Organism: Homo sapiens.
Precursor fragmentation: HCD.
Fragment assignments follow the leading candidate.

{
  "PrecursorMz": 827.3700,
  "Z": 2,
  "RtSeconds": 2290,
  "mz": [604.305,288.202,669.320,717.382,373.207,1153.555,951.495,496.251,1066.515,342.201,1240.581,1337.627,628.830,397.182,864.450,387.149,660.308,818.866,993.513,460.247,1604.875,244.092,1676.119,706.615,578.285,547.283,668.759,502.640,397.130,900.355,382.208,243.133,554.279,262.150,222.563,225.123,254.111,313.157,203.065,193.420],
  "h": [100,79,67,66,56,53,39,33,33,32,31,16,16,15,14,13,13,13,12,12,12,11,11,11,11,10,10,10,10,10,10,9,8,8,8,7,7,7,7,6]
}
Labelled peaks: 203.065 = b2, 288.202 = y2, 387.149 = PSSD internal, 397.130 = b4-NH3, 460.247 = y4, 547.283 = y5, 604.305 = y6, 660.308 = y13-H2O++, 669.320 = y13++, 717.382 = y7, 818.866 = precursor-NH3++, 864.450 = y8, 951.495 = y9, 1066.515 = y10, 1153.555 = y11, 1240.581 = y12, 1337.627 = y13
Candidates:
- SDNPSSDSFLGSGDLR | near certain, 99%
PTMs: none; Molecular formula: C67H104N20O29; Explained intensity: 64%; Cleavages seen: 12 of 15; Measured neutral mass: 1652.725 Da